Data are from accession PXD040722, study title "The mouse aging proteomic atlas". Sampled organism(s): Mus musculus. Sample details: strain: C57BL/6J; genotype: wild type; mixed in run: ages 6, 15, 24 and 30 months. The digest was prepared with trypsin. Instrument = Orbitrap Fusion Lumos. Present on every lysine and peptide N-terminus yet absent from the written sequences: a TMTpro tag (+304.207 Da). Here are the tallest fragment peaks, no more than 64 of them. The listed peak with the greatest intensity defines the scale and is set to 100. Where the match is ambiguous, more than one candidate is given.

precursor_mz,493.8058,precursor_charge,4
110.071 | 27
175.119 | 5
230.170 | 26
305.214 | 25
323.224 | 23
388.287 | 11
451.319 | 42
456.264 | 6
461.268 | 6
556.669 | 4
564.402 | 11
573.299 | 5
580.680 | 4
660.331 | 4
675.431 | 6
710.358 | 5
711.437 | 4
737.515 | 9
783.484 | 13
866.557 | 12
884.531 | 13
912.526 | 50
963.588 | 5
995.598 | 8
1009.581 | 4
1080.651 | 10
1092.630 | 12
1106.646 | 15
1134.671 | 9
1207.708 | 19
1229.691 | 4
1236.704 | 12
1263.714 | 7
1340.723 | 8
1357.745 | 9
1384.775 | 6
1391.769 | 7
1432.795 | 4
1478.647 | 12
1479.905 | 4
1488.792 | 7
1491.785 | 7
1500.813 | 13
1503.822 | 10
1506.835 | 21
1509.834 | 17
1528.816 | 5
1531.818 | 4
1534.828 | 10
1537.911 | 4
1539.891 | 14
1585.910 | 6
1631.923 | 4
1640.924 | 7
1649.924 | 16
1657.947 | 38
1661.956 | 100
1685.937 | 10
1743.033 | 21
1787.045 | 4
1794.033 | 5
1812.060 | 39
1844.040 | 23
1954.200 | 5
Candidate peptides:
* KEEREQIK: good, 90%
PTMs: only the fixed ones | Precursor error: +0.3 ppm | Cleavages seen: 5 of 7 | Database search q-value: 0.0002 | Neutral mass: 1971.194 Da
Ion assignments:
ion	m/z
y1	451.32
y2	564.40
y6	1106.65
b1	737.52
b2	866.56
b3	995.60
y3-NH3	675.43
b4-NH3	1134.67
b5-NH3	1263.71
b6-NH3	1391.77
whole tag	305.21